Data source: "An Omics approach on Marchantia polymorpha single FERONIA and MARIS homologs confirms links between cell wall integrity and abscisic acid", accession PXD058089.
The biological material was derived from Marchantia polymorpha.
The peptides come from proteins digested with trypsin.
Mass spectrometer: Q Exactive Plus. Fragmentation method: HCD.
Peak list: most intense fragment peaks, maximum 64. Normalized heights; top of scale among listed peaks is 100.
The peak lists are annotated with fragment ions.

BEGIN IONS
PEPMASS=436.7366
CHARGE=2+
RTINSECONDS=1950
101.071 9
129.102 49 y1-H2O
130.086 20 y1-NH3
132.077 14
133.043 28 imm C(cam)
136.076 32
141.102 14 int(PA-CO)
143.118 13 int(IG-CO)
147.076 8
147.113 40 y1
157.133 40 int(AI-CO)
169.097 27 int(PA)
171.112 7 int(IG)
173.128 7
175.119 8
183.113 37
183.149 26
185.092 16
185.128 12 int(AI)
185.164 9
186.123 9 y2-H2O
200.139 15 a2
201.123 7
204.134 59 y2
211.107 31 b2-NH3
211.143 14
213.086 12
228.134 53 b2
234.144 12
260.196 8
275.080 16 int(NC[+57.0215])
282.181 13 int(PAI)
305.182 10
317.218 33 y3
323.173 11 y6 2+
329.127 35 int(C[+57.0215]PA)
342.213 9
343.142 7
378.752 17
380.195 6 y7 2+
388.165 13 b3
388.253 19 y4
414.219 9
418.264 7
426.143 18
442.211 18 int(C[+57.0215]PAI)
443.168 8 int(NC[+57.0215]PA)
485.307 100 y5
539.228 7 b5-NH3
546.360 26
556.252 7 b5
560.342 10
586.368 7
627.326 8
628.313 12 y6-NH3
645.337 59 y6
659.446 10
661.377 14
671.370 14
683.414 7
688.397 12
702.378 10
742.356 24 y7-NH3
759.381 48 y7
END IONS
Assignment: LNC[+57.0215]PAIGK, probability 0.99
Mods: carbamidomethylation on C3
Molecular formula: C37H65N11O11S
Calculated monoisotopic mass: 871.4586 Da
Precursor mass error: +0.1 ppm
Matched intensity: 67%
Bond coverage: 7 of 7
Organism: Marchantia polymorpha